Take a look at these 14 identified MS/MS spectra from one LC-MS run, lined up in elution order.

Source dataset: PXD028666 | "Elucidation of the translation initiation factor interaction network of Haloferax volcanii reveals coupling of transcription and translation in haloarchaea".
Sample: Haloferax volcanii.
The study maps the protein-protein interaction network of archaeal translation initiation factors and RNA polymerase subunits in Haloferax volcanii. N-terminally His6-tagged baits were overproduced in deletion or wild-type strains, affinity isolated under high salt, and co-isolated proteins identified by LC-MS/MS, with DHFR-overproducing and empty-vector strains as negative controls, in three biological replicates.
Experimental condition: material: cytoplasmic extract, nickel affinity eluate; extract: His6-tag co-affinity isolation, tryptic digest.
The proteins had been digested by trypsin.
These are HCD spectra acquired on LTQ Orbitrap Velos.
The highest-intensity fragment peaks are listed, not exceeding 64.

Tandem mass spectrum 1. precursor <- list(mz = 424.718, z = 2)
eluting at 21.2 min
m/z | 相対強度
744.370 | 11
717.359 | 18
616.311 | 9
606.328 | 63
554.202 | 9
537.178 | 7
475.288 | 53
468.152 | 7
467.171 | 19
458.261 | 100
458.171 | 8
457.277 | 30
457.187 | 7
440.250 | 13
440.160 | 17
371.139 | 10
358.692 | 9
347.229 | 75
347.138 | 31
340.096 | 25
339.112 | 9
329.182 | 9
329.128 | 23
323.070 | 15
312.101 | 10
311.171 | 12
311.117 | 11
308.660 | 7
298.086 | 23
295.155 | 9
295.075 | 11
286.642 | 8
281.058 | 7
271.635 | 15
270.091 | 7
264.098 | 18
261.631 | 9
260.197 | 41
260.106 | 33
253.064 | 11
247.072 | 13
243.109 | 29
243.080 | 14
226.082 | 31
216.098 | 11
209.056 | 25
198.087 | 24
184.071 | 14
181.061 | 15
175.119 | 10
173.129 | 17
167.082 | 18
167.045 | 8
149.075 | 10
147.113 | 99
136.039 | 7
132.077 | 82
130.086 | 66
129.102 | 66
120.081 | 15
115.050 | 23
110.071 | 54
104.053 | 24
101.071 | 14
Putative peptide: NQMQSLK 99%
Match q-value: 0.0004
Peak identities:
101.071	Imm-Q
104.053	Imm-M
129.102	y1-H2O
130.086	y1-NH3
147.113	y1
198.087	internal QS-H2O
216.098	internal QS
226.082	b2-NH3
243.109	b2
260.106	internal QM
260.197	y2
295.155	y5-NH3++
311.171	internal QSL-H2O
329.128	internal MQS-H2O
329.182	internal QSL
347.138	internal MQS
347.229	y3
358.692	y6-H2O++
457.277	y4-H2O
458.261	y4-NH3
475.288	y4
606.328	y5
717.359	y6-NH3

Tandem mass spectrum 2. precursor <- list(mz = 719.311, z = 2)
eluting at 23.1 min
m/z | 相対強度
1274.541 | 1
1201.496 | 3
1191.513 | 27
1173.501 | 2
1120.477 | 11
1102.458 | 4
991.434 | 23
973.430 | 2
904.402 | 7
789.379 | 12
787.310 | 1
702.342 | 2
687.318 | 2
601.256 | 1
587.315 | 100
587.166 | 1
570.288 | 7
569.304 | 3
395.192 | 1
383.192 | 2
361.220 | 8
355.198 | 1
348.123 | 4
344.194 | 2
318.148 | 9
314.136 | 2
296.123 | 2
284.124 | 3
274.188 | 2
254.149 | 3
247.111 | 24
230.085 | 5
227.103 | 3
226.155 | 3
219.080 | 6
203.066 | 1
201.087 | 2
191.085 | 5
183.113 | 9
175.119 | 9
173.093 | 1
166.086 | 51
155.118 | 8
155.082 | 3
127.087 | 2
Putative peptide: VM(+15.99)AESDSDPESVR 99%
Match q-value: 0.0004
Peak identities:
173.093	internal AE-CO
175.119	y1
183.113	b2-CH4SO
191.085	internal M(+15.99)A-CO
201.087	internal AE
203.066	internal SD
219.080	internal M(+15.99)A
227.103	internal PE
247.111	b2
254.149	b3-CH4SO
274.188	y2
296.123	internal PES-H2O
314.136	internal PES
318.148	b3
344.194	y3-NH3
348.123	internal M(+15.99)AE
361.220	y3
383.192	b4-CH4SO
395.192	y7++
569.304	y5-H2O
570.288	y5-NH3
587.315	y5
687.318	precursor-CH4SO++
702.342	y6
787.310	b8-CH4SO
789.379	y7
904.402	y8
973.430	y9-H2O
991.434	y9
1102.458	y10-H2O
1120.477	y10
1173.501	y11-H2O
1191.513	y11

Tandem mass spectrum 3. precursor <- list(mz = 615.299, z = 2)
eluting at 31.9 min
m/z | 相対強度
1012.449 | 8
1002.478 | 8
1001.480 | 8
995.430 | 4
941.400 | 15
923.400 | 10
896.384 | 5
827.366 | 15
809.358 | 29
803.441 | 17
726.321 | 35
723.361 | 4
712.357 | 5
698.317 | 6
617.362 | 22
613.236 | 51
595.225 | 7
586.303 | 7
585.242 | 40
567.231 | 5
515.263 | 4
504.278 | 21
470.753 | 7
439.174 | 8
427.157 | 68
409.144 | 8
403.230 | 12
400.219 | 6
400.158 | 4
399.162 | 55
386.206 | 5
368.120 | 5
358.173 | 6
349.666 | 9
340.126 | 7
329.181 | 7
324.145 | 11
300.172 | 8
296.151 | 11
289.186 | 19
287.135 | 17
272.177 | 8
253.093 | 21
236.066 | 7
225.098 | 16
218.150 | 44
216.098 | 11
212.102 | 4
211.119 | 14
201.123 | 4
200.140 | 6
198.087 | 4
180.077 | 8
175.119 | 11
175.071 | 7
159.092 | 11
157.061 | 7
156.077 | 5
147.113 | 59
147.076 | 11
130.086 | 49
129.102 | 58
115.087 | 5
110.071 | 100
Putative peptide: SSDHWLTNAAK 99%
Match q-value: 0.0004
Peak identities:
110.071	Imm-H
129.102	y1-H2O
130.086	y1-NH3
147.076	a2
147.113	y1
157.061	b2-H2O
159.092	Imm-W
175.071	b2
198.087	internal TN-H2O
200.140	y2-H2O
201.123	y2-NH3
216.098	internal TN
218.150	y2
225.098	internal DH-CO
253.093	internal DH
272.177	internal WL-CO
287.135	internal TNA
289.186	y3
296.151	internal HW-CO
300.172	internal WL
324.145	internal HW
329.181	internal LTN
340.126	internal SDH
358.173	internal TNAA
386.206	y4-NH3
399.162	a4
400.219	internal LTNA
403.230	y4
409.144	b4-H2O
427.157	b4
439.174	internal DHW
470.753	y8++
504.278	y5
515.263	internal WLTN
585.242	a5
595.225	b5-H2O
613.236	b5
617.362	y6
726.321	b6
803.441	y7
809.358	b7-H2O
827.366	b7
923.400	b8-H2O
995.430	b9-NH3
1012.449	b9

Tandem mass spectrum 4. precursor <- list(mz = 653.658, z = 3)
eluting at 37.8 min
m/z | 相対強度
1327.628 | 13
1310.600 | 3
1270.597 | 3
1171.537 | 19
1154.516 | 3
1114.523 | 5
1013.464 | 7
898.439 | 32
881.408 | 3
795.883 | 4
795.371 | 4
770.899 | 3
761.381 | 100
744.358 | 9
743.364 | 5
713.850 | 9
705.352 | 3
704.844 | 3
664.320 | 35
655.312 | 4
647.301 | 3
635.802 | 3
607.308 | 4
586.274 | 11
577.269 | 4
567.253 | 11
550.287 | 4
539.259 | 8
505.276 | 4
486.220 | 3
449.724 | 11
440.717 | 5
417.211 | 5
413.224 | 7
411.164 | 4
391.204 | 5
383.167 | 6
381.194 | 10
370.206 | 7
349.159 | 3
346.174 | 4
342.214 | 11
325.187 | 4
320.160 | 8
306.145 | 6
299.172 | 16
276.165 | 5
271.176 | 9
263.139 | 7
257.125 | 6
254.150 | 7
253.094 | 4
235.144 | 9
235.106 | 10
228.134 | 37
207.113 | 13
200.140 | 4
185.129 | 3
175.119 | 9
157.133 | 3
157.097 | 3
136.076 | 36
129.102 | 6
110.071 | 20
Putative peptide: GGLAAYVGVGTDHPGGHHTR 99%
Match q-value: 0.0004
Peak identities:
110.071	Imm-H
129.102	internal VG-CO
136.076	Imm-Y
157.097	internal VG
157.133	internal LA-CO
175.119	y1
185.129	internal LA
200.140	a3
207.113	y3++
228.134	b3
235.106	internal AY
235.144	internal YV-CO
253.094	internal DH
263.139	internal YV
271.176	a4
276.165	y2
299.172	b4
306.145	internal AAY
320.160	internal YVG
342.214	a5
349.159	internal HPGG
370.206	b5
381.194	y7++
411.164	internal GTDH
413.224	y3
440.717	y8-H2O++
449.724	y8++
486.220	internal PGGHH
550.287	y4
577.269	y11-H2O++
586.274	y11++
607.308	y5
635.802	y12++
647.301	y6-NH3
655.312	y13-H2O++
664.320	y6
704.844	y14-H2O++
705.352	b16++
713.850	y14++
743.364	y7-H2O
744.358	y7-NH3
761.381	y7
795.371	y15++
881.408	y8-NH3
898.439	y8
1013.464	y9
1114.523	y10
1154.516	y11-NH3
1171.537	y11
1270.597	y12
1310.600	y13-NH3
1327.628	y13

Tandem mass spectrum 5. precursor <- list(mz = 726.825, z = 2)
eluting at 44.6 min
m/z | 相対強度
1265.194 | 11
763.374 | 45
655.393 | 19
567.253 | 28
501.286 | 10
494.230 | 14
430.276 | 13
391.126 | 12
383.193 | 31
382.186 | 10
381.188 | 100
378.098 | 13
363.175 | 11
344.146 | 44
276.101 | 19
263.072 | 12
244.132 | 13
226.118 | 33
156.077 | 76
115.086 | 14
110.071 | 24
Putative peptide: IDDM(+15.99)QAPVGEPQH 90%
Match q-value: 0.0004
Peak identities:
110.071	Imm-H
156.077	y1
226.118	internal PQ
263.072	internal DM(+15.99)
276.101	internal M(+15.99)Q
344.146	b3
363.175	y3-H2O
378.098	internal DDM(+15.99)
381.188	y3
382.186	y7++
383.193	internal PVGE
391.126	internal DM(+15.99)Q
567.253	y5
763.374	y7

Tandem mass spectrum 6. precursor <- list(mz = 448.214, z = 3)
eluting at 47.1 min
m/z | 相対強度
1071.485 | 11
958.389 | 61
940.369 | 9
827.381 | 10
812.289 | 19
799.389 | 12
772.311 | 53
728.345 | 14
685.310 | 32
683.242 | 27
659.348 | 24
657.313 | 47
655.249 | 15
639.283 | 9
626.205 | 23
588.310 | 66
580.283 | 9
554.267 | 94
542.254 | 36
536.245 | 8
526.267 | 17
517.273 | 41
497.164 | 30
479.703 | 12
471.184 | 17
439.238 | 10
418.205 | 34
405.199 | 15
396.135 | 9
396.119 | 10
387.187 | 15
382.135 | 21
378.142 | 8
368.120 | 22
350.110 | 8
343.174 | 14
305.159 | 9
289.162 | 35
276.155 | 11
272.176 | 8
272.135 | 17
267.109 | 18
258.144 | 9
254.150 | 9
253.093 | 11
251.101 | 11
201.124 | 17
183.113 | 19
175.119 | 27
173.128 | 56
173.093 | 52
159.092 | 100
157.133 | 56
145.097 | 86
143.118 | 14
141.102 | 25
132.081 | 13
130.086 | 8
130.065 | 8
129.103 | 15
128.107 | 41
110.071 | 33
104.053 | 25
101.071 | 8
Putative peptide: VTALWDDHEEK 99%
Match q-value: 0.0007
Peak identities:
110.071	Imm-H
129.103	y1-H2O
130.086	y1-NH3
159.092	Imm-W
173.128	a2
183.113	b2-H2O
201.124	b2
254.150	b3-H2O
258.144	y2-H2O
276.155	y2
368.120	internal DDH
378.142	y6-NH3++
382.135	internal DHE
387.187	y3-H2O
405.199	y3
471.184	y7-NH3++
479.703	y7++
497.164	internal DDHE
536.245	y8++
542.254	y4
639.283	y5-H2O
772.311	y6
940.369	y7-H2O
958.389	y7
1071.485	y8
Probable co-eluting peptide: DARPNMAAVENR (3+), giving y1 175.119, y2 289.162, b3 343.174, y3 418.205, y4 517.273, b5 554.267, y5 588.310, y6 659.348, b6 685.310, b8 827.381

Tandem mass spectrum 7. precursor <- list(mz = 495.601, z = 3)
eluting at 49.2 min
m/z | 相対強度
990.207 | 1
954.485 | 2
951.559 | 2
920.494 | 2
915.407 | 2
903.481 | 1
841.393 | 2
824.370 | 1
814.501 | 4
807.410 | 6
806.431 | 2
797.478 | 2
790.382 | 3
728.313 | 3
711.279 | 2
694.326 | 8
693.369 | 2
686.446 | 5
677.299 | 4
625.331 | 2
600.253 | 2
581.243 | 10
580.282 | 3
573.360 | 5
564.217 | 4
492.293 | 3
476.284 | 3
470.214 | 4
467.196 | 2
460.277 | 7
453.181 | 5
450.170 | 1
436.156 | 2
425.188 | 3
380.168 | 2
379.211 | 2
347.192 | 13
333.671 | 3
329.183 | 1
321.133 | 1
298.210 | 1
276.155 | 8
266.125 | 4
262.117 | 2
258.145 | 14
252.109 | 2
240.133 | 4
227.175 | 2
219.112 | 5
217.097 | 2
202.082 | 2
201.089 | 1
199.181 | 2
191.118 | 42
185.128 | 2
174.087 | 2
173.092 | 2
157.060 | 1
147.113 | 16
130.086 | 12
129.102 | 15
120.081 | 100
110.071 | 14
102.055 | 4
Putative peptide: AFNSNHQILLAEK 99%
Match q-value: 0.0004
Peak identities:
102.055	Imm-E
110.071	Imm-H
120.081	Imm-F
129.102	y1-H2O
130.086	y1-NH3
147.113	y1
174.087	internal NS-CO
185.128	internal LA
191.118	a2
199.181	internal IL-CO
202.082	internal NS
219.112	b2
227.175	internal IL
252.109	internal NH
258.145	y2-H2O
262.117	internal FN
266.125	internal HQ
276.155	y2
298.210	internal LLA
329.183	y3-H2O
347.192	y3
379.211	internal HQI
380.168	internal NHQ
453.181	internal NSNH
460.277	y4
467.196	internal SNHQ
476.284	y8++
492.293	internal HQIL
573.360	y5
625.331	y11-NH3++
686.446	y6
797.478	y7-NH3
814.501	y7
951.559	y8

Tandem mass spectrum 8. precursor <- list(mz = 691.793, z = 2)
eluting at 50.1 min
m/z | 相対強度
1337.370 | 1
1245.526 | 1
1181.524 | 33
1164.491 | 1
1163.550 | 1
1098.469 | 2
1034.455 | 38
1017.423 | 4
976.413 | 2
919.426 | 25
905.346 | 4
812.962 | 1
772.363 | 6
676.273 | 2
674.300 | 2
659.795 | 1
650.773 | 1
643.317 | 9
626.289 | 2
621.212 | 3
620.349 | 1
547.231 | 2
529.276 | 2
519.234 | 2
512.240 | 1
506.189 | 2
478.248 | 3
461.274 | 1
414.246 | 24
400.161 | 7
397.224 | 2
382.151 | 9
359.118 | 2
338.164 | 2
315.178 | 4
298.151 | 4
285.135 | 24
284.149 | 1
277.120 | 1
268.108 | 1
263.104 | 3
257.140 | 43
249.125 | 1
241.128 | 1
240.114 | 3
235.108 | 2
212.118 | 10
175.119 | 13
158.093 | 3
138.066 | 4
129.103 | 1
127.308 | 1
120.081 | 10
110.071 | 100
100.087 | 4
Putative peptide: HFDFENDVGM(+15.99)R 99%
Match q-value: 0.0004
Peak identities:
110.071	Imm-H
120.081	Imm-F
158.093	y1-NH3
175.119	y1
235.108	internal FD-CO
249.125	internal FE-CO
257.140	a2
263.104	internal FD
277.120	internal FE
285.135	b2
315.178	y3-CH4SO
359.118	internal END
382.151	b3-H2O
400.161	b3
414.246	y4-CH4SO
478.248	y4
506.189	internal DFEN
519.234	a4
529.276	y5-CH4SO
547.231	b4
643.317	y6-CH4SO
659.795	precursor-CH4SO++
676.273	b5
772.363	y7-CH4SO
905.346	b7
919.426	y8-CH4SO
1034.455	y9-CH4SO
1181.524	y10-CH4SO
1245.526	y10

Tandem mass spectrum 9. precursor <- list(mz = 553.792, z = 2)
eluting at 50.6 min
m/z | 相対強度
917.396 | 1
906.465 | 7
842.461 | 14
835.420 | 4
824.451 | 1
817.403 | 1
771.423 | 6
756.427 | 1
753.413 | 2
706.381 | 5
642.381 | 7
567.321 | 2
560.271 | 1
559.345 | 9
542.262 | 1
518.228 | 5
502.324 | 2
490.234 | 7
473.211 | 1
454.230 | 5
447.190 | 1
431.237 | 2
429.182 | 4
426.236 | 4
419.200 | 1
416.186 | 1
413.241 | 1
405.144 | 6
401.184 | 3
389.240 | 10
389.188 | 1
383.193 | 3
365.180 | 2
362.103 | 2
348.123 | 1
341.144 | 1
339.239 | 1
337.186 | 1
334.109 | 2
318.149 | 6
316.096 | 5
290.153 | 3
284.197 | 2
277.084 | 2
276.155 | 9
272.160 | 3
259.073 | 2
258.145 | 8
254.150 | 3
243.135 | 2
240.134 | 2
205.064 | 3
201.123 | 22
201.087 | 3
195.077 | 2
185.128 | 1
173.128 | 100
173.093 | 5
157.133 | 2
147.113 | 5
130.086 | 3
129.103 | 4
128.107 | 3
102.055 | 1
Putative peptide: SLAEM(+15.99)GLIEK 99%
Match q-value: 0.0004
Peak identities:
102.055	Imm-E
129.103	y1-H2O
130.086	y1-NH3
147.113	y1
157.133	internal LA-CO
173.093	internal AE-CO
173.128	a2
185.128	internal LA
201.087	internal AE
201.123	b2
205.064	internal M(+15.99)G
243.135	internal IE
254.150	b3-H2O
258.145	y2-H2O
259.073	internal EM(+15.99)-H2O
272.160	b3
276.155	y2
277.084	internal EM(+15.99)
284.197	internal GLI
316.096	internal EM(+15.99)G-H2O
318.149	internal M(+15.99)GL
334.109	internal EM(+15.99)G
348.123	internal AEM(+15.99)
383.193	b4-H2O
389.240	y3
405.144	internal AEM(+15.99)G
413.241	internal GLIE
447.190	internal EM(+15.99)GL
502.324	y4
559.345	y5
642.381	y6-CH4SO
706.381	y6
771.423	y7-CH4SO
835.420	y7
842.461	y8-CH4SO
906.465	y8

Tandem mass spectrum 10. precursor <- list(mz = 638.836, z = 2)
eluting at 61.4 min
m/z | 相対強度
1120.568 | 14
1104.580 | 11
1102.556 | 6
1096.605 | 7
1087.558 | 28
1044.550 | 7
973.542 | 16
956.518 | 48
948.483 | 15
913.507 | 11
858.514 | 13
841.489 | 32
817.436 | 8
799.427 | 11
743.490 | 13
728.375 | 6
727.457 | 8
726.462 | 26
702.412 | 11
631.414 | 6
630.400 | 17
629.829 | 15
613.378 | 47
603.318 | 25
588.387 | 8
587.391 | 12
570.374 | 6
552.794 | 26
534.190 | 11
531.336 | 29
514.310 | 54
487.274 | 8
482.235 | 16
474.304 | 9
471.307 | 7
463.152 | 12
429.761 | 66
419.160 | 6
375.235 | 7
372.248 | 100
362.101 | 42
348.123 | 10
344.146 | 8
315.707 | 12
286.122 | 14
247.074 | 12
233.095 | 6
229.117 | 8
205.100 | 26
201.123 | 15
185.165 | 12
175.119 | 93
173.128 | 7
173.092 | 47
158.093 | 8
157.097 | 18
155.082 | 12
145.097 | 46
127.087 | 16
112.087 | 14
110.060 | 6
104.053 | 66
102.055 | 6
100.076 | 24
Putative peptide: ATMDDLVSLRR 99%
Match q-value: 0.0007
Peak identities:
104.053	Imm-M
112.087	Imm-R-NH3
145.097	a2
155.082	b2-H2O
158.093	y1-NH3
173.092	b2
173.128	internal SL-CO
175.119	y1
201.123	internal SL
205.100	internal TM-CO
229.117	internal DL
233.095	internal TM
247.074	internal MD
286.122	b3-H2O
315.707	y5++
344.146	internal DDL
348.123	internal TMD
362.101	internal MDD
372.248	y6++
419.160	b4
429.761	y7++
463.152	internal TMDD
487.274	y8++
514.310	y4-NH3
531.336	y4
534.190	b5
552.794	y9++
603.318	y10++
613.378	y5-NH3
629.829	precursor-H2O++
630.400	y5
726.462	y6-NH3
743.490	y6
841.489	y7-NH3
858.514	y7
956.518	y8-NH3
973.542	y8
1087.558	y9-NH3
1102.556	b10
1104.580	y9

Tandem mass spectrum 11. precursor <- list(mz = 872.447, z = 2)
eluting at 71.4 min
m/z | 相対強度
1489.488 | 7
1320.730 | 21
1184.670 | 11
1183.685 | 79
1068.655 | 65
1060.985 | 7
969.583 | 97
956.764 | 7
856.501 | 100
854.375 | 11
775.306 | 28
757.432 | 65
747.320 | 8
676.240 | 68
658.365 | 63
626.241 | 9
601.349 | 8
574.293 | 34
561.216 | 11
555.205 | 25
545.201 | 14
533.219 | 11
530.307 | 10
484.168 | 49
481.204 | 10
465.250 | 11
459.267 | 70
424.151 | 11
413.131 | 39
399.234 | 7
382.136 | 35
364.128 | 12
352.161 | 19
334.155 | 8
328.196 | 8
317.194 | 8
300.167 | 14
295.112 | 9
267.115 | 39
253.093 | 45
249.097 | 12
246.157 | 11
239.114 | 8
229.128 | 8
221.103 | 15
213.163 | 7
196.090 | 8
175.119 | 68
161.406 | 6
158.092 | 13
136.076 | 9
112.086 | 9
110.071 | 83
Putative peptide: MYEHDVIVVGAGGAGLR 99%
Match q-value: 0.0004
Peak identities:
110.071	Imm-H
112.086	Imm-R-NH3
136.076	Imm-Y
158.092	y1-NH3
175.119	y1
253.093	internal HD
267.115	a2
295.112	b2
328.196	y3-NH3
352.161	internal HDV
364.128	internal EHD-H2O
382.136	internal EHD
399.234	y4-NH3
424.151	b3
465.250	internal HDVI
481.204	internal EHDV
530.307	y6
533.219	a4
545.201	internal YEHD
561.216	b4
601.349	y7
658.365	y8
676.240	b5
757.432	y9
775.306	b6
856.501	y10
969.583	y11
1068.655	y12
1183.685	y13
1320.730	y14

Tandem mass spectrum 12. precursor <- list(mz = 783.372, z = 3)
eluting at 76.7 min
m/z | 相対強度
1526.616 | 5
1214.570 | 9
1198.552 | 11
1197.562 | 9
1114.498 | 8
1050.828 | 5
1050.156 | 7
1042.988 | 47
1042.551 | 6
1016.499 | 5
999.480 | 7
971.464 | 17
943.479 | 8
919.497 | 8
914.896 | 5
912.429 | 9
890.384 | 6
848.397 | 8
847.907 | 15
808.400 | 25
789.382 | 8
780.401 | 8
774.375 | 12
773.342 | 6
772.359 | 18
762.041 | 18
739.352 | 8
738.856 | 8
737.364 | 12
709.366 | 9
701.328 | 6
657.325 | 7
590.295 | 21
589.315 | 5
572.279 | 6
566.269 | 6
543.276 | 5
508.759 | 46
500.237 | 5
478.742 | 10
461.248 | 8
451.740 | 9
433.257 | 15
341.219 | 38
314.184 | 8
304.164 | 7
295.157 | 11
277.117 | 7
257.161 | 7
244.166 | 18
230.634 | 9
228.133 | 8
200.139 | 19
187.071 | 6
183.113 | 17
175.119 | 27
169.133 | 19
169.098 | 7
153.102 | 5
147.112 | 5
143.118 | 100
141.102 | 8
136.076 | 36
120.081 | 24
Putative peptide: GKSGFEFAYVMDNLAEERER 90%
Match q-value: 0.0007
Peak identities:
120.081	Imm-F
136.076	Imm-Y
169.098	b2-NH3
175.119	y1
230.634	y3++
295.157	y4++
304.164	y2
451.740	y7++
500.237	y8-NH3++
508.759	y8++
566.269	y9++
572.279	y4-NH3
589.315	y4
701.328	y5-NH3
772.359	y6-NH3
789.382	y6
999.480	y8-NH3
1016.499	y8
1114.498	y9-NH3

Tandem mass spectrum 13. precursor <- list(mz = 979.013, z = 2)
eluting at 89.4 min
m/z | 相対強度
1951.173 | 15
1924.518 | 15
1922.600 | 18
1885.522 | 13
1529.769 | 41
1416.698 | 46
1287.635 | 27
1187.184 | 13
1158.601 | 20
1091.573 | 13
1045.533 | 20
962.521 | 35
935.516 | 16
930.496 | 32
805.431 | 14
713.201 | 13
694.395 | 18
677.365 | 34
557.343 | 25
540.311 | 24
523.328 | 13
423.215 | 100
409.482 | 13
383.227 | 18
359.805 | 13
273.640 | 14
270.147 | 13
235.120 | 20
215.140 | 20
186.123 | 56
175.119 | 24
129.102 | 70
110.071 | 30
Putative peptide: ELGKLEELDNELSLAQR 90%
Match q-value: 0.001
Peak identities:
175.119	y1
215.140	a2
523.328	b5-H2O
930.496	y8
1045.533	y9
1158.601	y10
1287.635	y11
1416.698	y12
1529.769	y13

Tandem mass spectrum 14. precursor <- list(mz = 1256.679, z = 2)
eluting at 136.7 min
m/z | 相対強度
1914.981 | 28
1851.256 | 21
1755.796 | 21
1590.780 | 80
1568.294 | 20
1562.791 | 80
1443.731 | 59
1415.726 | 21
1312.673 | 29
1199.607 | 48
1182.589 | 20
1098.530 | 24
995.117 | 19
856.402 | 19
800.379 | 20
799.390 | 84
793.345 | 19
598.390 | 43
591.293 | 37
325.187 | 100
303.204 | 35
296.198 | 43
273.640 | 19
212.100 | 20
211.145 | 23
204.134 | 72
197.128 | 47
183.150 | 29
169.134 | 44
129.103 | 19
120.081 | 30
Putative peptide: DAIDRIDGLETLMFPLNPVVVGK 90%
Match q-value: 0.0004
Peak identities:
120.081	Imm-F
129.103	y1-H2O
169.134	internal PV-CO
183.150	internal PL-CO
197.128	internal PV
204.134	y2
211.145	internal PL
296.198	internal PVV
303.204	y3
325.187	internal PLN
591.293	b11-H2O++
598.390	y6
799.390	b7
856.402	b8
1098.530	b10
1199.607	b11
1312.673	b12
1415.726	a13
1443.731	b13
1562.791	a14
1590.780	b14
1914.981	b17